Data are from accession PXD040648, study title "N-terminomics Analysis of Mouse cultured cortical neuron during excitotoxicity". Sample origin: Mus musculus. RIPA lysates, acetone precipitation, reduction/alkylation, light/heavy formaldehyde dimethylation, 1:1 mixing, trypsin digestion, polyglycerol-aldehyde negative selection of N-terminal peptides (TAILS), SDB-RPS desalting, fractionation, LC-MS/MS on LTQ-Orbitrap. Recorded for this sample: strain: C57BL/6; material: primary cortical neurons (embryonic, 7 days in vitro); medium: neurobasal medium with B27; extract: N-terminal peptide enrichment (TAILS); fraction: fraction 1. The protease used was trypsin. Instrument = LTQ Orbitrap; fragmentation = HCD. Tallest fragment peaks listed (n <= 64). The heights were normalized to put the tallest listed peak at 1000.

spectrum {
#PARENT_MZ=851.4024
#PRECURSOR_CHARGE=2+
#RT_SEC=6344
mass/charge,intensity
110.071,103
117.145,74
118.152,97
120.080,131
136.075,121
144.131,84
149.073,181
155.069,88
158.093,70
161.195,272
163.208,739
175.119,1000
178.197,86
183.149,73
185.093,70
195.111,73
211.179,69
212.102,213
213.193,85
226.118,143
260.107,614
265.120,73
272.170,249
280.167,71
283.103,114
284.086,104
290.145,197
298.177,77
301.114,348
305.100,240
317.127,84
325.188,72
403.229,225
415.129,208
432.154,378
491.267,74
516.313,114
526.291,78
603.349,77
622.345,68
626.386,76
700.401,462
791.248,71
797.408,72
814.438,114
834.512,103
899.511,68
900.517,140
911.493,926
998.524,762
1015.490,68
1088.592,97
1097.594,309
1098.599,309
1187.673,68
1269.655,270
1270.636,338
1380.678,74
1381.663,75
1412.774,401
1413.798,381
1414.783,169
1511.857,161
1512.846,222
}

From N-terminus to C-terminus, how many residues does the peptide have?
Peptide length = 15 residues.

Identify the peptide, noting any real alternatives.
[Acetyl]-MMQGDVSPNPSLIDR
P(correct): 0.99

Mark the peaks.
158.093 y1-NH3, 175.119 y1, 280.167 internal PSL-H2O, 290.145 y2, 298.177 internal PSL, 301.114 internal QGD, 305.100 b2, 317.127 internal MQG, 403.229 y3, 432.154 internal MQGD, 516.313 y4, 526.291 internal PSLID, 603.349 y5, 700.401 y6, 797.408 y7-NH3, 814.438 y7, 911.493 y8, 998.524 y9, 1097.594 y10, 1098.599 y10 isotope, 1269.655 y12, 1380.678 y13-NH3

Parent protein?
Transmembrane protein 209 (Tmem209, Q8BRG8), residues 1 to 15.

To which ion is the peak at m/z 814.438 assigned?
The peak at m/z 814.438 comes from y7, that is, the last 7 residues (NPSLIDR), charge 1+.